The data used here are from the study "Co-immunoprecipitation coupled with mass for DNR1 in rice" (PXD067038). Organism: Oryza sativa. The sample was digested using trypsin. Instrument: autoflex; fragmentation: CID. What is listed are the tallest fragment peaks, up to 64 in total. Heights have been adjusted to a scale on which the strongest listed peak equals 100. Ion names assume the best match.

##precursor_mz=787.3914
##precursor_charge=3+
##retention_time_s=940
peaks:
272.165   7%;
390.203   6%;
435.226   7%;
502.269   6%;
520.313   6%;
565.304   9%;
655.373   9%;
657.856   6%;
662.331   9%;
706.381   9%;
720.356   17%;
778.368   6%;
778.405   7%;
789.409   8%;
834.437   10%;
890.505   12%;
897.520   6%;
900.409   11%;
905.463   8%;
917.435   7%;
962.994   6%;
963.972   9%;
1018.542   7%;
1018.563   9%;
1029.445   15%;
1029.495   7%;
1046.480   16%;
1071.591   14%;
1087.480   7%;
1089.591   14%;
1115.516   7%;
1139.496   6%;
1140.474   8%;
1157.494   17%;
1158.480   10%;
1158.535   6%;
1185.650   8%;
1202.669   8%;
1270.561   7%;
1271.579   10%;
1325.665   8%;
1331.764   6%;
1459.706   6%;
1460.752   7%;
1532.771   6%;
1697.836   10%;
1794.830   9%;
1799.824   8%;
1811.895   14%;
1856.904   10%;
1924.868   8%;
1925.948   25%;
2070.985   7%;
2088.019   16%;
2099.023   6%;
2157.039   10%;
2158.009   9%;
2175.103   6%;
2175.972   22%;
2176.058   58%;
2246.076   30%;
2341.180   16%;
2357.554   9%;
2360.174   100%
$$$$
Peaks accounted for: y3 = 390.203, y8 = 900.409, y9 = 1029.445, y10 = 1158.480, y11 = 1271.579, y15 = 1697.836, y17 = 1925.948, y19 = 2176.058, b3 = 272.165, b4 = 435.226, b8 = 890.505, b9 = 1018.563, b10 = 1089.591, b11 = 1202.669, b13 = 1460.752, y10-18 = 1140.474, y16-18 = 1794.830, y18-18 = 2070.985, y19-18 = 2158.009, y20-17^2 = 1115.516, b10-18 = 1071.591, b11-17 = 1185.650, b12-17^2 = 657.856, prec = 2360.174
Candidate: LASYLDKVQALEEAN[-17.0265]NDLENK - 20%; else LASYLDKVQALEEANN[-17.0265]DLENK - 20%
These differ only in where the modification sits.
Measured neutral mass: 2359.152 Da